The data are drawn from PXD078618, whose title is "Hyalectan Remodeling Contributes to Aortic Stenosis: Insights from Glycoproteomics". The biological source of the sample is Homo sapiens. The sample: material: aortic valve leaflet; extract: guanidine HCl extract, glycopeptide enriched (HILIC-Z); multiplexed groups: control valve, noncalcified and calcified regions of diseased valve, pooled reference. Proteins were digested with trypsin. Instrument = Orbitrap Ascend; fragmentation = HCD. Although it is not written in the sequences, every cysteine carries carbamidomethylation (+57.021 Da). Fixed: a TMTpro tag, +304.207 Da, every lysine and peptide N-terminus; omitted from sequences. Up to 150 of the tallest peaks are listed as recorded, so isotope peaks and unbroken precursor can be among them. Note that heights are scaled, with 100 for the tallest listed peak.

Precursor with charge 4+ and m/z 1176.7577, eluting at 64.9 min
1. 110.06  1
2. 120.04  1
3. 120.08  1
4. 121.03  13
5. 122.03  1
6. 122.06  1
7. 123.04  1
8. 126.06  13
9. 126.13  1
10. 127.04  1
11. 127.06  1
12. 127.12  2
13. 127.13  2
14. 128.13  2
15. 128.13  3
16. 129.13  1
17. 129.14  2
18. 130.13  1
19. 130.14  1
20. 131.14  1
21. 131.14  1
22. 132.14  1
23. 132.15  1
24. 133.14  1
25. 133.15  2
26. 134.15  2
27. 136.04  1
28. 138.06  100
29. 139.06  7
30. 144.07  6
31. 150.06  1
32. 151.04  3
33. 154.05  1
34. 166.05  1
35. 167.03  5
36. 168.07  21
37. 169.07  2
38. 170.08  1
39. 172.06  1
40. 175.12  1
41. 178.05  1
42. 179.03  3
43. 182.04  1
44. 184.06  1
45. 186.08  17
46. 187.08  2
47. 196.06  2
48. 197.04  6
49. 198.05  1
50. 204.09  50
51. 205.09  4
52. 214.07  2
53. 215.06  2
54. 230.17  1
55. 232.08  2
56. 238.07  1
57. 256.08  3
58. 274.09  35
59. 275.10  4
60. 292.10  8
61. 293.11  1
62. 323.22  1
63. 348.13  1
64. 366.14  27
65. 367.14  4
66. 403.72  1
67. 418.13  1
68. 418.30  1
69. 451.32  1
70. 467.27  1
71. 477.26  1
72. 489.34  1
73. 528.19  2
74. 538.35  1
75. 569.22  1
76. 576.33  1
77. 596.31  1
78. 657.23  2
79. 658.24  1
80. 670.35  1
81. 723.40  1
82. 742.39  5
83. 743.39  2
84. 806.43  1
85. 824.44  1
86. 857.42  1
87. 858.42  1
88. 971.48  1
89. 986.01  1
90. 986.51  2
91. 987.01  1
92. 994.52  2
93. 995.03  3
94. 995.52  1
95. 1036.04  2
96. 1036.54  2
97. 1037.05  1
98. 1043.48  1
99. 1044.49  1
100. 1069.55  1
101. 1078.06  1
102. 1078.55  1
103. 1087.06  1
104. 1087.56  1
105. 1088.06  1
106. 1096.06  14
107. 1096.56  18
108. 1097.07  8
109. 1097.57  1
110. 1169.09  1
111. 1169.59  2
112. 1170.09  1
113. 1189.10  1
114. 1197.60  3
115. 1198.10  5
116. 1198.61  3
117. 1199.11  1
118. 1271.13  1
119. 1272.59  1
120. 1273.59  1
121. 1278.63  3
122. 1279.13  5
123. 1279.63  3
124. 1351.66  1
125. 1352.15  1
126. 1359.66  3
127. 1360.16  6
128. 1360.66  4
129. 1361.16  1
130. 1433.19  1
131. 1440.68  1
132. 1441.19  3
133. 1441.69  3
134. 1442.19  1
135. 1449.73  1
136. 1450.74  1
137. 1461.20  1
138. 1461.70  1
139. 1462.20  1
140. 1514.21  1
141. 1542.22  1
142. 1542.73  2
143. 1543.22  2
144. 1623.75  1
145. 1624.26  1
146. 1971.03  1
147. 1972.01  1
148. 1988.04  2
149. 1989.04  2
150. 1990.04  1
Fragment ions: 175.12 = y1, 742.39 = y5, 418.30 = b1, 138.06 = ox HexNAc fragment, 144.07 = ox HexNAc fragment, 168.07 = ox HexNAc-2H2O, 186.08 = ox HexNAc-H2O, 204.09 = ox HexNAc, 274.09 = ox NeuAc-H2O, 292.10 = ox NeuAc, 366.14 = ox HexHexNAc, 528.19 = ox Hex2HexNAc, 657.23 = ox HexHexNAcNeuAc, 994.52 = Y0++, 1096.06 = Y1++, 1197.60 = Y2++, 1278.63 = Y3++, 1359.66 = Y4++, 1440.68 = Y5++, 1988.04 = Y0, 126.13 = reporter, 127.12 = reporter, 127.13 = reporter, 128.13 = reporter, 128.13 = reporter, 129.13 = reporter, 129.14 = reporter, 130.13 = reporter, 130.14 = reporter, 131.14 = reporter, 131.14 = reporter, 132.14 = reporter, 132.15 = reporter, 133.14 = reporter, 133.15 = reporter, 134.15 = reporter, 139.06 = ox HexNAc fragment iso1, 169.07 = ox HexNAc-2H2O iso1, 187.08 = ox HexNAc-H2O iso1, 205.09 = ox HexNAc iso1, 275.10 = ox NeuAc-H2O iso1, 293.11 = ox NeuAc iso1, 367.14 = ox HexHexNAc iso1, 658.24 = ox HexHexNAcNeuAc iso1, 743.39 = y5 iso1, 995.03 = Y0++ iso1, 995.52 = Y0++ iso2, 1096.56 = Y1++ iso1, 1097.07 = Y1++ iso2, 1097.57 = Y1++ iso3, 1198.10 = Y2++ iso1, 1198.61 = Y2++ iso2, 1199.11 = Y2++ iso3, 1279.13 = Y3++ iso1, 1279.63 = Y3++ iso2, 1360.16 = Y4++ iso1, 1360.66 = Y4++ iso2, 1361.16 = Y4++ iso3, 1441.19 = Y5++ iso1, 1441.69 = Y5++ iso2, 1442.19 = Y5++ iso3, 1989.04 = Y0 iso1, 1990.04 = Y0 iso2
Possible peptides:
- LANLTQGEDQYYLR plus an N-glycan near 2716 Da; its composition is open, 90%